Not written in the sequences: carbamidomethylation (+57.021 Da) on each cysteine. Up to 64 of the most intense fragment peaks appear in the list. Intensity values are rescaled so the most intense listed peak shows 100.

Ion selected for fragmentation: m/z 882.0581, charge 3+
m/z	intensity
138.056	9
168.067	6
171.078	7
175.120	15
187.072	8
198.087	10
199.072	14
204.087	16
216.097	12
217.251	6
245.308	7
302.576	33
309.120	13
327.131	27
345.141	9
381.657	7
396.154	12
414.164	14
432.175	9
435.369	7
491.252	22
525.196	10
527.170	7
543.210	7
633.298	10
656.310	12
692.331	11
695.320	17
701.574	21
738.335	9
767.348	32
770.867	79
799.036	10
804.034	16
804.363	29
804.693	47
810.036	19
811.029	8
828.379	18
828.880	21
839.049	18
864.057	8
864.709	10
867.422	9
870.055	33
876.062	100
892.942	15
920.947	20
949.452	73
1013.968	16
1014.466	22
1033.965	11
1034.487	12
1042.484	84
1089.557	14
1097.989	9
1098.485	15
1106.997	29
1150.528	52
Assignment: ESQSEGEGGKDGTASGGEGGGGGNGPPRR (0.90)
Modifications: none | Monoisotopic mass: 2643.1505 Da | Precursor error: +0.7 ppm | Bond coverage: 13 of 28 | Protein match: Cullin-3 (GEV33_010066, A0A8J6HEJ6) | Organism: Tenebrio molitor | Measured neutral mass: 2643.152 Da | Residues the ladder does not order: G9-K10, G12-A14, S15-E18, G19-R28
Fragment matches:
138.056	9	?
168.067	6	?
171.078	7	?
175.120	15	y1
187.072	8	int. EG
198.087	10	int. SQ-H2O
199.072	14	b2-H2O
204.087	16	?
216.097	12	int. SQ
217.251	6	?
245.308	7	?
302.576	33	?
309.120	13	?
327.131	27	b3-H2O
345.141	9	b3
381.657	7	?
396.154	12	?
414.164	14	b4-H2O
432.175	9	b4
435.369	7	?
491.252	22	y11++
525.196	10	?
527.170	7	?
543.210	7	b5-H2O
633.298	10	?
656.310	12	y15++
692.331	11	?
695.320	17	?
701.574	21	?
738.335	9	?
767.348	32	y26+++
770.867	79	y18++
799.036	10	?
804.034	16	?
804.363	29	?
804.693	47	?
810.036	19	y27+++
811.029	8	?
828.379	18	y19++
828.880	21	y19++ isotope
839.049	18	y28+++
864.057	8	?
864.709	10	?
867.422	9	?
870.055	33	?
876.062	100	precursor-H2O+++
892.942	15	?
920.947	20	y21++
949.452	73	y22++
1013.968	16	y23++
1014.466	22	y23++ isotope
1033.965	11	y24-NH3++
1034.487	12	?
1042.484	84	y24++
1089.557	14	?
1097.989	9	y25-H2O++
1098.485	15	y25-NH3++
1106.997	29	y25++
1150.528	52	y26++

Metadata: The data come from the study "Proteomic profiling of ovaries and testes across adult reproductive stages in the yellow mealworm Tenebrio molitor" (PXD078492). Sample source (organism): Tenebrio molitor. Experimental condition: material: ovary; time: 1 days post-eclosion. Digestion was done with trypsin. MS/MS on Q Exactive HF, fragmentation by HCD.